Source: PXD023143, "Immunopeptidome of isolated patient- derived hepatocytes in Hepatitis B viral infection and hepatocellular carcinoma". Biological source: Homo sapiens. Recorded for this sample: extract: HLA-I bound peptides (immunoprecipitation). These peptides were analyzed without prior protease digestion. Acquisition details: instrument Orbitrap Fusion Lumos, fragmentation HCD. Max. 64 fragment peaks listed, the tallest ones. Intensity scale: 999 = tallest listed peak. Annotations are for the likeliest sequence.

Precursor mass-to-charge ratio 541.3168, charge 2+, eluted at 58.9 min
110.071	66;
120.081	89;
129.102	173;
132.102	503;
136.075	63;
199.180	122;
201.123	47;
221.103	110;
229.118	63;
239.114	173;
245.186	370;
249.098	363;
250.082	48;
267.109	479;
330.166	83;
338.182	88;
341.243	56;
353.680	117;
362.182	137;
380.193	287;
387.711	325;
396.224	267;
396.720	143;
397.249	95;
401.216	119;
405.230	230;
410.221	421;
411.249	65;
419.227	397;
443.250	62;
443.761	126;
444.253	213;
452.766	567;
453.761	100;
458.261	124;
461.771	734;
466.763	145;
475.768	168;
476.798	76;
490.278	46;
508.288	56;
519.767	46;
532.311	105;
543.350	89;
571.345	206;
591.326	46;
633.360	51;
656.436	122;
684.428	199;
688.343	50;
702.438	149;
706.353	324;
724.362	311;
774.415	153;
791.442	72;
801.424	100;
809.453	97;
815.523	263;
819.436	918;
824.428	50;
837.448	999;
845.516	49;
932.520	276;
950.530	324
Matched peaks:
| m/z | ion |
|---|---|
| 132.102 | y(1) |
| 245.186 | y(2) |
| 702.438 | y(6) |
| 815.523 | y(7) |
| 476.798 | y(8)^2+ |
| 267.109 | b(2) |
| 380.193 | b(3) |
| 508.288 | b(4) |
| 724.362 | b(6) |
| 837.448 | b(7) |
| 419.227 | b(7)^2+ |
| 950.530 | b(8) |
| 475.768 | b(8)^2+ |
| 684.428 | y(6)-18 |
| 249.098 | b(2)-18 |
| 362.182 | b(3)-18 |
| 490.278 | b(4)-18 |
| 591.326 | b(5)-18 |
| 706.353 | b(6)-18 |
| 353.680 | b(6)-18^2+ |
| 819.436 | b(7)-18 |
| 410.221 | b(7)-18^2+ |
| 932.520 | b(8)-18 |
| 466.763 | b(8)-18^2+ |
| 239.114 | a(2) |
| 809.453 | a(7) |
| 532.311 | precursor-18^2+ |
| 201.123 | int(DL-28) |
| 229.118 | int(DL) |
| 330.166 | int(TDL) |
| 443.250 | int(TDLL) |
| 458.261 | int(LKTD) |
| 110.071 | imm(H) |
Proposed peptide: EHLKTDLLL 0.99
Mods: none; Theoretical neutral mass: 1080.6179 Da; Share of listed intensity explained: 63%; Bond coverage: 7 of 8; Taxon: Homo sapiens